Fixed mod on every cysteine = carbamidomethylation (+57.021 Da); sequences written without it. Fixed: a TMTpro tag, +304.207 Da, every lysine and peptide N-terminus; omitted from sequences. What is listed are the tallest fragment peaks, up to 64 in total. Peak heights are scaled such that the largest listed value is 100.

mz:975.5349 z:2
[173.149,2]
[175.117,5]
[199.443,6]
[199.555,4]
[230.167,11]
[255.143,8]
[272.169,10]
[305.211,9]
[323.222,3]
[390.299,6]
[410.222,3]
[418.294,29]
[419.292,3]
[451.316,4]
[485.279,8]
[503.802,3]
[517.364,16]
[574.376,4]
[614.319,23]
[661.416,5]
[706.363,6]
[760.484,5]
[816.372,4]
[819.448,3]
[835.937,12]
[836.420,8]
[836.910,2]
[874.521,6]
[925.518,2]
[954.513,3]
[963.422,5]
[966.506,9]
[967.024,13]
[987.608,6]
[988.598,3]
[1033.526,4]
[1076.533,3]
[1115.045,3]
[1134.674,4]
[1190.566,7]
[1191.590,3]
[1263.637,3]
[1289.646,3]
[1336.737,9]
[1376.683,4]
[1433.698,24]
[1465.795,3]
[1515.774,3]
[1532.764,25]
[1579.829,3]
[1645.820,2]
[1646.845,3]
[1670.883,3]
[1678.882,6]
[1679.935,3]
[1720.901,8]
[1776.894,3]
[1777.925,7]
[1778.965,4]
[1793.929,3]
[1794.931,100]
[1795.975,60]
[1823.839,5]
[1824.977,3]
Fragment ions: y1 (175.117), y2 (272.169), y4 (485.279), y5 (614.319), y7 (816.372), y9 (1076.533), y10 (1190.566), y11 (1289.646), y12 (1376.683), y13 (1433.698), y14 (1532.764), b1 (418.294), b2 (517.364), b3 (574.376), b4 (661.416), b5 (760.484), b6 (874.521), b7 (987.608), b8 (1134.674), b10 (1336.737), b11 (1465.795), b12 (1579.829), b13 (1678.882), y2-NH3 (255.143), a1 (390.299), p-H2O++ (966.506), p-NH3++ (967.024), whole tag (305.211)
Interpretation: LVGSVNLFSDENVPR
ID confidence: 0.90
Mods: only the fixed ones; Molecular formula: C80[13C]7H141N21[15N]2O27; Calculated monoisotopic mass: 1949.0543 Da; Precursor error: +0.5 ppm; Cleavages seen: 13 of 14; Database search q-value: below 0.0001; Protein match: Myb-binding protein 1A (MYBBP1A, Q9BQG0); Location: 232-246; Observed mass: 1949.055 Da

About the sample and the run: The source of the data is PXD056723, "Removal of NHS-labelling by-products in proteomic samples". The study covers Homo sapiens and Bos taurus. Sample details: strain: Expi293; material: cell line tryptic peptides; treatment: Tris quench. Enzyme used for proteolysis: trypsin. Spectra were acquired by HCD fragmentation; the instrument was Orbitrap Ascend.